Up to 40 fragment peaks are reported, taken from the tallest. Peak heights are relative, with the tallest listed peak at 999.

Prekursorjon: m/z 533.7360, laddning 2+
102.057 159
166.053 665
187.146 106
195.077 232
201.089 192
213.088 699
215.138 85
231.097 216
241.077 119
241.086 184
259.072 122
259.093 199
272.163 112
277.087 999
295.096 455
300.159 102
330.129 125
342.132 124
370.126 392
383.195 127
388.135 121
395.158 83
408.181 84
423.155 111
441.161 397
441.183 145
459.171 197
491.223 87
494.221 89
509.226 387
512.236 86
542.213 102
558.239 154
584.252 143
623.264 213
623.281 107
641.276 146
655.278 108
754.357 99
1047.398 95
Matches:
#1 EEEAVTIEM[+15.9949] [99%]
Modified residues: oxidation on M9
Chemical formula: C43H71N9O20S
Monoisotopic mass: 1065.4536 Da
Mass error: +3.6 ppm
Share of listed intensity explained: 61%
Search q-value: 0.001
From protein: Proliferating cell nuclear antigen (PCNA, P12004)
Position in protein: 191-199
Protein's organism: Homo sapiens
Neutral mass: 1065.457 Da
Residues the ladder does not order: none
Peak assignments:
  166.05 y1
  295.10 y2
  408.18 y3
  509.23 y4
  259.09 b2
  388.14 b3
  459.17 b4
  558.24 b5
  277.09 y2-H2O
  491.22 y4-H2O
  370.13 b3-H2O
  441.16 b4-H2O
  641.28 b6-H2O
  754.36 b7-H2O
  231.10 a2
  187.15 TI-CO internal
  201.09 EA internal
  215.14 TI internal
  330.13 EEA internal

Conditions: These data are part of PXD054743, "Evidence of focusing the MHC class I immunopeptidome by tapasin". Origin (species): Homo sapiens. The study asks whether the peptide-editing chaperone tapasin focuses the MHC class I peptide repertoire toward high-affinity ligands. MHC class I peptides were eluted from 721.220 cells engineered to express tapasin and one of three closely related allomorphs: HLA-B*44:02 (tapasin dependent), HLA-B*44:05 (tapasin independent) or HLA-B*44:05 W147A (tapasin dependent). The peptides of each line were fractionated into pools and analysed by mass spectrometry. Non-denaturing cell lysis, MHC class I immunoaffinity purification with pan-HLA class I antibody W6/32, acid elution of peptides, fractionation into 9 peptide pools per line; DDA on a SCIEX TripleTOF 5600+. The spectra come from peptides that were not subjected to protease digestion. The instrument in this experiment was TripleTOF 5600.